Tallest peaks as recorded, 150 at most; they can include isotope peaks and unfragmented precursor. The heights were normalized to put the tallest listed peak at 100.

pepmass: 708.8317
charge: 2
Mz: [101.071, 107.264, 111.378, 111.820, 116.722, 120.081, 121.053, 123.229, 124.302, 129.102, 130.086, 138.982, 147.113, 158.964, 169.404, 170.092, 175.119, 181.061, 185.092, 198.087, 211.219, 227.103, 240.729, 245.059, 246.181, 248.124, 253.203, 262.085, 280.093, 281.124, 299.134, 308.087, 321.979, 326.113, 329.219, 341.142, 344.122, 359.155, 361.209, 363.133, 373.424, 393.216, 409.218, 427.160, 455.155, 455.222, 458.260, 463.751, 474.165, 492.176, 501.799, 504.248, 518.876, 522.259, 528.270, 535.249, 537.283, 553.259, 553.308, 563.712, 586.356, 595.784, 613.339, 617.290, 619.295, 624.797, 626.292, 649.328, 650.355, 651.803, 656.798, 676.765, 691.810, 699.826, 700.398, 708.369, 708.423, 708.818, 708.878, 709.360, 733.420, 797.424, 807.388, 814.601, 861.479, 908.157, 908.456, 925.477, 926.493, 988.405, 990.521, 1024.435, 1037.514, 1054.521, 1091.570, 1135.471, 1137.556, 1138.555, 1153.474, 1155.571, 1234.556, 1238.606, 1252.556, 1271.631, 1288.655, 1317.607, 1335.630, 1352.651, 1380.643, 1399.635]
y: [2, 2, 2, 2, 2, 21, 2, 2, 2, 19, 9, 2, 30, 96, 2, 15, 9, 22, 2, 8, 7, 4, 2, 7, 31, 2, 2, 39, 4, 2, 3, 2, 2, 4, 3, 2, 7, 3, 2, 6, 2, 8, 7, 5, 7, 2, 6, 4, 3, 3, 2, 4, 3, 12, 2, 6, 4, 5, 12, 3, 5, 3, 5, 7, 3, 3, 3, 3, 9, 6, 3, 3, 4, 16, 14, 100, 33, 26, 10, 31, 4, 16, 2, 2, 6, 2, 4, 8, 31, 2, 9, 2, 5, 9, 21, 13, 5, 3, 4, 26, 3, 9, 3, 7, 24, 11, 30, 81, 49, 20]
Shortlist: {"NM[Oxidation]TEQFKEM[Oxidation]VK": "99%"}
Modified residues: oxidation on M2 and oxidation on M9 | Precursor mass error: +4.5 ppm | Bond coverage: 10 of 10 | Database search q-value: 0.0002 | From protein: Stage II sporulation protein M (NCAV_0002, A0A2K5ANJ8) | Observed mass: 1415.649 Da
Annotated peaks: b2 = 262.085 | y2 = 246.181 | y1 = 147.113 | y9 = 1155.571 | y9-64 = 1091.570 | immonium F = 120.081 | y1-18 = 129.102 | y6 = 797.424 | precursor-18(2+) = 699.826 | y4 = 522.259 | y5 = 650.355 | y1-17 = 130.086 | y8-64 = 990.521 | y8 = 1054.521 | y10-64 = 1238.606 | y7 = 925.477 | y3 = 393.216 | b2-64 = 198.087 | b2-17 = 245.059 | y10(2+) = 651.803 | b3 = 363.133 | y4-64 = 458.260 | y7-64 = 861.479 | y9-18 = 1137.556 | y5-64 = 586.356 | y7-17 = 908.456 | y6-64 = 733.420 | b9-18 = 1153.474 | y4-18 = 504.248 | b4 = 492.176 | y3-64 = 329.219 | y9-18 M+1 = 1138.555 | int. TEQ = 359.155 | b4-18 = 474.165 | b3-64 = 299.134 | immonium Q = 101.071 | b8 = 1024.435

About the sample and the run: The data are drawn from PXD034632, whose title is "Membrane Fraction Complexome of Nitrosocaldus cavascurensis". The origin of the sample is Candidatus Nitrosocaldus cavascurensis. The sample: material: cell membrane fraction; medium: freshwater medium with 1 mM ammonium chloride and 1 mM pyruvate; setting: bioreactor batch culture at 68 °C, pH 7.0; extract: n-dodecyl-beta-D-maltoside solubilized membrane proteins, blue-native PAGE gel bands. The digestion used trypsin. MS instrument: Q Exactive HF. Peaks come from MaxQuant's processed lists, in which most multiply charged fragments are given as 1+.